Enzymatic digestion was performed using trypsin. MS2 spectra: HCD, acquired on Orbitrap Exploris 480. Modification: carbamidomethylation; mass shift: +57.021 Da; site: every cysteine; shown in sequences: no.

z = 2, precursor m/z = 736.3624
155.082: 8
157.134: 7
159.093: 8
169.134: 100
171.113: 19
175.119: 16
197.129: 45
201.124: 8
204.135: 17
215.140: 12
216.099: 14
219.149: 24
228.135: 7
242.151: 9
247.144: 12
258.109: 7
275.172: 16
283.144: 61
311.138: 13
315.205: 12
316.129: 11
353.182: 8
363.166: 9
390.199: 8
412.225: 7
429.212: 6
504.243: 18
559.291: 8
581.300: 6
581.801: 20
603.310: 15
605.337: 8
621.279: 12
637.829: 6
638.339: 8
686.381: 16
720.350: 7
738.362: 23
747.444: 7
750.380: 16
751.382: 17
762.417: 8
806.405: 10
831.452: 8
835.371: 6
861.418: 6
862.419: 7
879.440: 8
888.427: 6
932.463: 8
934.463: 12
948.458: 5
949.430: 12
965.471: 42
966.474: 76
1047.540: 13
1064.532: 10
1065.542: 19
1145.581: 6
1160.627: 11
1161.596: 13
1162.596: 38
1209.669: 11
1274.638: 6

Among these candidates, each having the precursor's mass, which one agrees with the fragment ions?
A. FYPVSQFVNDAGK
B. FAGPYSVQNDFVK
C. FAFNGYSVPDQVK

It is A, FYPVSQFVNDAGK. Matched b and y ions by option: 11 for A, 1 for B and 0 for C.

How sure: confident, 99%
Assigned peaks: y2 204.135; y3 275.172; a2 283.144; b2 311.138; int SQF 363.166; y4 390.199; y5 504.243; int PVSQF 559.291; y11++ 581.300; y6 603.310; y7 750.380; y8-NH3 861.418; y9 965.471; y10 1064.532; y11 1161.596